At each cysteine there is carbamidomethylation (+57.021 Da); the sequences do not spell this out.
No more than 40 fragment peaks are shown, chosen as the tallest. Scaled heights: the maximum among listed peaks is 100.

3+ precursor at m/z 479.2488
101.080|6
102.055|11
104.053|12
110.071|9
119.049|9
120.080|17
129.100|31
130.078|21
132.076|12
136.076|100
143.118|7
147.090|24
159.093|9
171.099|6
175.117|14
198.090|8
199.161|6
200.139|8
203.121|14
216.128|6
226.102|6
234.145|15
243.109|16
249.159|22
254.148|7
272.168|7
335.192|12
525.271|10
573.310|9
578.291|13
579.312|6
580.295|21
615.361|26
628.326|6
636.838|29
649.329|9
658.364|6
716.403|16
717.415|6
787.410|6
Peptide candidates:
#1 YLRPQEAGWTSK	0.99
Elemental formula: C65H98N18O19; Bond coverage: 7 of 11; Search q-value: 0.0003
Peak identities:
- imm(E), 102.055
- y1-H2O, 129.100
- imm(Y), 136.076
- y3-H2O++, 159.093
- y2, 234.145
- a2, 249.159
- y3, 335.192
- y5, 578.291
- y10++, 580.295
- y11-NH3++, 628.326
- y11++, 636.838
- y6, 649.329
- b5, 658.364
- b6, 787.410

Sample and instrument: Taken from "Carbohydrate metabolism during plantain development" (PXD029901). The material is from Musa AAB Group. Sample conditions: material: fruit pulp; extract: phenol extraction, ammonium acetate precipitation, tryptic digest. Peptides were produced with trypsin as the protease. The mass spectrometer used for acquisition was Q Exactive.